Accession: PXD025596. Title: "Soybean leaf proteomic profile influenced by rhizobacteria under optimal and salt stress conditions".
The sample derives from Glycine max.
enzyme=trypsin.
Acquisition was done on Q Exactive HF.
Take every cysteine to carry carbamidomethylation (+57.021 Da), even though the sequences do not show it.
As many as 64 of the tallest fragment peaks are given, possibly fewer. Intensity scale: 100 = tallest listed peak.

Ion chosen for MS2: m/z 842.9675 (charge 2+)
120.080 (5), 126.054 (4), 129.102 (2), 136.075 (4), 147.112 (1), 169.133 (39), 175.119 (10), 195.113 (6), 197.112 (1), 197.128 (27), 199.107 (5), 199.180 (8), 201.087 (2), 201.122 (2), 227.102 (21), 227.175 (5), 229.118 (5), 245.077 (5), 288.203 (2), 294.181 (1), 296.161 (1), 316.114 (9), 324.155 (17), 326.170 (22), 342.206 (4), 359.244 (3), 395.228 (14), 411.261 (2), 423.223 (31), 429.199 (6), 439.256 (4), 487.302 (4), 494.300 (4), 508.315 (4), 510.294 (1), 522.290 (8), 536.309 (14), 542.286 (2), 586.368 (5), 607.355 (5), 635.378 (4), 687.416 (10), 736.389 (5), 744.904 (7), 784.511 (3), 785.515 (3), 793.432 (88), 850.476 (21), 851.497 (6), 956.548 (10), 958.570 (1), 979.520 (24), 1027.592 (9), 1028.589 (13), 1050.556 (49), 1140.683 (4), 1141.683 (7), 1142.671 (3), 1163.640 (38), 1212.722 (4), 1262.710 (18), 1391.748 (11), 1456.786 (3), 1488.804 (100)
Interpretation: VPPEVIAEYTVQALR
Certainty: near certain, 99%
Competing matches: none
Elemental formula: C77H125N19O23 | Theoretical neutral mass: 1683.9196 Da | Precursor neutral mass: 1683.920 Da | Stretches of unproven order: none
Ions assigned:
y1	175.119
y2	288.203
y3	359.244
y4	487.302
y5	586.368
y6	687.416
y7	850.476
y8	979.520
y9	1050.556
y10	1163.640
y11	1262.710
y12	1391.748
y13	1488.804
y13++	744.904
y14++	793.432
b2	197.128
b3	294.181
b4	423.223
b5	522.290
b6	635.378
y13-NH3++	736.389
a2	169.133
a4	395.228
a5	494.300
PP internal	195.113
PE-CO internal	199.107
AE internal	201.087
TV internal	201.122
PE internal	227.102
EV internal	229.118
PPE internal	324.155
PEV internal	326.170
PEVI internal	439.256
PEVIA internal	510.294
PPEVI internal	536.309
imm Y	136.075